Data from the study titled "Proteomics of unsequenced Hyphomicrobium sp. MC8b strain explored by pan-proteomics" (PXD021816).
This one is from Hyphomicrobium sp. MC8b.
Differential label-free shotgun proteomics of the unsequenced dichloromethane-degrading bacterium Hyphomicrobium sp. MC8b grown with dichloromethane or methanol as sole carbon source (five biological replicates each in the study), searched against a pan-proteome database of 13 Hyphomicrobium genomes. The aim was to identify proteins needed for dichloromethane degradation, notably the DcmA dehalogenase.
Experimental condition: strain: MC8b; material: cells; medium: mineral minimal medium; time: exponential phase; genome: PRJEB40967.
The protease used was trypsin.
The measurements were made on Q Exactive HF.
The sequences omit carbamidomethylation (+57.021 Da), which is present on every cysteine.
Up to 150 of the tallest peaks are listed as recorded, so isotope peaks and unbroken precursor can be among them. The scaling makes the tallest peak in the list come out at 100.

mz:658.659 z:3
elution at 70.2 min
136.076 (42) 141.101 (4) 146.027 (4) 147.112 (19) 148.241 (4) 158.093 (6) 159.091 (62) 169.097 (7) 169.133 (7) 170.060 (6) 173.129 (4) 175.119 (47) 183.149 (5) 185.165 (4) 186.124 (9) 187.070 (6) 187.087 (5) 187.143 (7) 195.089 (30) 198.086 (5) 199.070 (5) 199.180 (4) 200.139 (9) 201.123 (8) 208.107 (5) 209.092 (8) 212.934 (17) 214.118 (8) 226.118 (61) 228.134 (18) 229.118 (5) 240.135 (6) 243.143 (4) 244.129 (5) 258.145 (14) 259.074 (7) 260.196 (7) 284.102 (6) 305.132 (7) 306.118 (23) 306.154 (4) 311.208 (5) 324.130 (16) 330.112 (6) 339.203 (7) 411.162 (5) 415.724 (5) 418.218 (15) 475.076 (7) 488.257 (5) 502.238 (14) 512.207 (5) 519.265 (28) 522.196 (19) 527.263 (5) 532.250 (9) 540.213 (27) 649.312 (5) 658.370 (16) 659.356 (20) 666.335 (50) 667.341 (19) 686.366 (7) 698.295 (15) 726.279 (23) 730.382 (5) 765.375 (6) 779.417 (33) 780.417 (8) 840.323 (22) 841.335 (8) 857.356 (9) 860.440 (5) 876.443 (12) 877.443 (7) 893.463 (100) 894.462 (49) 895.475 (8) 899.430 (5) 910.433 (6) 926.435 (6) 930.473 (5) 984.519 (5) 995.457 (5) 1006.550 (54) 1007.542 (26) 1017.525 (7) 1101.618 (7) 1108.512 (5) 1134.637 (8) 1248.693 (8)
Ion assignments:
175.119 y1
418.218 y3
519.265 y4
666.335 y5
779.417 y6
893.463 y7
1006.550 y8
1134.637 y9
1248.693 y10
195.089 b2
324.130 b3
411.162 b4
540.213 b5
726.279 b6
840.323 b7
158.093 y1-NH3
502.238 y4-NH3
649.312 y5-NH3
876.443 y7-NH3
910.433 y15-NH3++
306.118 b3-H2O
522.196 b5-H2O
532.250 b9-H2O++
512.207 a5
187.070 internal GE
200.139 internal LN-CO
228.134 internal LN
243.143 internal NK
159.091 imm. W
667.341 y5 isotope
780.417 y6 isotope
877.443 y7-NH3 isotope
894.462 y7 isotope
Match: HGESEWNKLNLFTGWR
Certainty: very strong
Matched intensity: 59%
Cleavages seen: 13 of 15
Order not shown by the fragments: H1-G2, G14-W15